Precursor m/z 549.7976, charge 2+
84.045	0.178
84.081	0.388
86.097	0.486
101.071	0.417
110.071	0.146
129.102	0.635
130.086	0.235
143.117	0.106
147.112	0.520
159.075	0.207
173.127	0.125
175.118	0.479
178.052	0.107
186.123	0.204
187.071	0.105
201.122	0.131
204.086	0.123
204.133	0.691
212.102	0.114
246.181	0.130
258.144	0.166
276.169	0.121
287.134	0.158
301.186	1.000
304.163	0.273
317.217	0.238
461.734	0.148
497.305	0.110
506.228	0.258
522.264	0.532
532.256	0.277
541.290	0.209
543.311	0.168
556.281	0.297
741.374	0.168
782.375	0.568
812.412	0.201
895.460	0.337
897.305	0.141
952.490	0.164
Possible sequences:
  REQAAPELGK (prob. 0.85)
Modifications: none
Molecular formula: C46H79N15O16
Precursor error: -2.1 ppm
Explained intensity: 48%
Bond coverage: 4 of 9
Measured neutral mass: 1097.581 Da
Order taken from the database: R1-A5, P6-E7
Marked peaks: immonium E-H2O 84.05, immonium K-NH3 84.08, immonium L/I 86.10, immonium Q 101.07, y1-H2O 129.10, y1-NH3 130.09, y1 147.11, y2-H2O 186.12, y2 204.13, y3 317.22, y5 543.31, b5 556.28, b7 782.38, b8 895.46

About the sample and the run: The sample: organism: Synechococcus; treatment: cyanophage infection. The digesting enzyme was trypsin. Tandem mass spectra were obtained on Q Exactive by means of HCD fragmentation.